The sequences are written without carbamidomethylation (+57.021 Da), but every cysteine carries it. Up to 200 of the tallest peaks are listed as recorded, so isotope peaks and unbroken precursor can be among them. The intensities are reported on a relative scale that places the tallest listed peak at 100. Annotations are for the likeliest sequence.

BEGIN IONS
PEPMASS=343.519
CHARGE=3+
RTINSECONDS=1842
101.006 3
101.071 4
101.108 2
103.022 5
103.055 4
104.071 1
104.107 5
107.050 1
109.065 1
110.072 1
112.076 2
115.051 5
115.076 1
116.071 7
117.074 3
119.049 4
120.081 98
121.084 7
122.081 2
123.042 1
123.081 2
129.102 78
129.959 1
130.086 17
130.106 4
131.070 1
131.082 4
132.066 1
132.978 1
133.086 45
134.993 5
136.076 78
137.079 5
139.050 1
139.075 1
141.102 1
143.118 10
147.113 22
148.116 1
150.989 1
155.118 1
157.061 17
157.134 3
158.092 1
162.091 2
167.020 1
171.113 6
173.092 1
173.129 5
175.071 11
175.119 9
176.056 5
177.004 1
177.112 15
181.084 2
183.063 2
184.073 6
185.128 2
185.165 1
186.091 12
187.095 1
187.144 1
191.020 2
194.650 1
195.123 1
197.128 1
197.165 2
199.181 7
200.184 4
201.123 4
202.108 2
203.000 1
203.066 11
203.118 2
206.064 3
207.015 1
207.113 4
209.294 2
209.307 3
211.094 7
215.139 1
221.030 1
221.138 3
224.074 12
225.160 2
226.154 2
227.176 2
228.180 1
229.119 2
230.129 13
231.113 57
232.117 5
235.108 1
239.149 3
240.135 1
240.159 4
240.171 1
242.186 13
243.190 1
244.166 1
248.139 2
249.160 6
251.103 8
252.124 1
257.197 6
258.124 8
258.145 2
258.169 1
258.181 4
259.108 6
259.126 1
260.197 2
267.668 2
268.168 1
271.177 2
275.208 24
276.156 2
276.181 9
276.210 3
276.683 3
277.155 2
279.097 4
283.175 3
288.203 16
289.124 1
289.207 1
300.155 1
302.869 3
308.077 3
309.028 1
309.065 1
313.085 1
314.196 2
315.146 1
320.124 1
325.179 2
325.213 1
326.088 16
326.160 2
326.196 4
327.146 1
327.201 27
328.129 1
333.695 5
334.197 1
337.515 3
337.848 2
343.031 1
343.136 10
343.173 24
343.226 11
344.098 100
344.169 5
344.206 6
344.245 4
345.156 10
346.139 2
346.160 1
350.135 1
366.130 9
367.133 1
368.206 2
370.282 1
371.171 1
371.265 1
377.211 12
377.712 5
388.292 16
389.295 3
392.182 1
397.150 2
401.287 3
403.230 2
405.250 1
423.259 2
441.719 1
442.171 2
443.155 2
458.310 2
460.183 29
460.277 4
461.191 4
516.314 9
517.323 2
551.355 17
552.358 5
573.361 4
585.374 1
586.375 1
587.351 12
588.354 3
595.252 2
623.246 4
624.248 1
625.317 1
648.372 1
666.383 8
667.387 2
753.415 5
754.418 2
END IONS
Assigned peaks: 147.113 = y1, 275.208 = y2, 388.292 = y3, 194.650 = y3++, 551.355 = y4, 276.181 = y4++, 666.383 = y5, 333.695 = y5++, 753.415 = y6, 377.211 = y6++, 441.719 = b7++, 129.102 = y1-H2O, 130.086 = y1-NH3, 257.197 = y2-H2O, 258.181 = y2-NH3, 370.282 = y3-H2O, 371.265 = y3-NH3, 267.668 = y4-NH3++, 648.372 = y5-H2O, 325.179 = y5-NH3++, 368.206 = y6-H2O++, 258.124 = b2-H2O, 259.108 = b2-NH3, 345.156 = b3-H2O, 346.139 = b3-NH3, 460.183 = b4-H2O, 623.246 = b5-H2O, 101.071 = a1, 248.139 = a2, 337.515 = precursor-H2O+++, 350.135 = int(FSD), 366.130 = int(SDY), 392.182 = int(DYL), 405.250 = int(YLK), 101.108 = imm(K), 120.081 = imm(F), 136.076 = imm(Y), 121.084 = imm(F) isotope, 130.106 = y1-H2O isotope, 137.079 = imm(Y) isotope, 148.116 = y1 isotope, 268.168 = y4-NH3++ isotope, 276.210 = y2 isotope, 276.683 = y4++ isotope, 334.197 = y5++ isotope, 337.848 = precursor-H2O+++ isotope, 346.160 = b3-H2O isotope, 367.133 = int(SDY) isotope, 377.712 = y6++ isotope, 389.295 = y3 isotope, 552.358 = y4 isotope, 624.248 = b5-H2O isotope, 667.387 = y5 isotope, 754.418 = y6 isotope
Candidates:
* QFSDYLKK | confident
Mods: none | Chemical formula: C48H73N11O14 | Backbone bonds with an ion: 6 of 7 | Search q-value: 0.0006 | Observed mass: 1027.535 Da | Order not shown by the fragments: Q1-F2

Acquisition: Organism: Macrostomum lignano. Experimental condition: strain: DV1. Proteolysis was carried out with trypsin. Which instrument and fragmentation? Q Exactive and HCD.